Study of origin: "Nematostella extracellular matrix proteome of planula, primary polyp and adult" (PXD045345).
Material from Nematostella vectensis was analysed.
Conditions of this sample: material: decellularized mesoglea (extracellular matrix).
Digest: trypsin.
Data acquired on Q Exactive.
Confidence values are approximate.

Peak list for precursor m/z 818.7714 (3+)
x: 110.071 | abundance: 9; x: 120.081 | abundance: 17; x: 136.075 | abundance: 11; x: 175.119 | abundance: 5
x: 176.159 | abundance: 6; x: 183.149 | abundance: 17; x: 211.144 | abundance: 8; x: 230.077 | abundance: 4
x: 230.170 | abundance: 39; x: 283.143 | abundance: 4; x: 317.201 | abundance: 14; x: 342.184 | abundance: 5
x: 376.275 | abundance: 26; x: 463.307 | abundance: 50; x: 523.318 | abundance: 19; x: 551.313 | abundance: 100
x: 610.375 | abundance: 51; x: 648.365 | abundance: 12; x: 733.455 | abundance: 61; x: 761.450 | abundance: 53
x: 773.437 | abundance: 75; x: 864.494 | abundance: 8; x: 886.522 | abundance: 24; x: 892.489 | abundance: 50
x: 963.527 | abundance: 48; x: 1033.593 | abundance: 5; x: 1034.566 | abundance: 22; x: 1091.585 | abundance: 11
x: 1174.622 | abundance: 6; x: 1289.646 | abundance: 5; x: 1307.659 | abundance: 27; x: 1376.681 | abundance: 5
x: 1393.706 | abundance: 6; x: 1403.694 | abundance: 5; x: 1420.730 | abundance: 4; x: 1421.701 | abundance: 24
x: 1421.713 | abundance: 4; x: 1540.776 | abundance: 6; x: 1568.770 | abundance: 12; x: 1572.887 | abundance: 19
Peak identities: 376.28: y(1), 463.31: y(2), 610.38: y(3), 773.44: y(4), 886.52: y(5), 1033.59: y(6), 1420.73: y(10), 317.20: b(1), 551.31: b(3), 648.37: b(4), 761.45: b(5), 892.49: b(6), 963.53: b(7), 1034.57: b(8), 1091.59: b(9), 1307.66: b(11), 1421.70: b(12), 1568.77: b(13), 1174.62: b(10)-H2O, 1289.65: b(11)-H2O, 1403.69: b(12)-H2O, 523.32: a(3), 733.46: a(5), 864.49: a(6), 1393.71: a(12), 1540.78: a(13), 183.15: internal PI-CO, 211.14: internal PI, 230.08: internal DN, 342.18: internal PIM, 110.07: imm. H, 120.08: imm. F, 136.08: imm. Y, 230.17: intact tag
Best hit: (tmt)-SPHPIMAAGTDNFIYFSK(tmt)
Match confidence: 99%
Mods: a TMT 6/10/11-plex tag on the N-terminus and a TMT 6/10/11-plex tag on K18 | Molecular formula: C108[13C]8H174N24[15N]2O30S | Monoisotopic mass: 2453.2819 Da | Precursor error: +4.3 ppm | Intensity explained: 95% | Backbone bonds with an ion: 15 of 17 | Organism: Nematostella vectensis | Neutral mass: 2453.292 Da | Order not shown by the fragments: P2-H3, T10-D11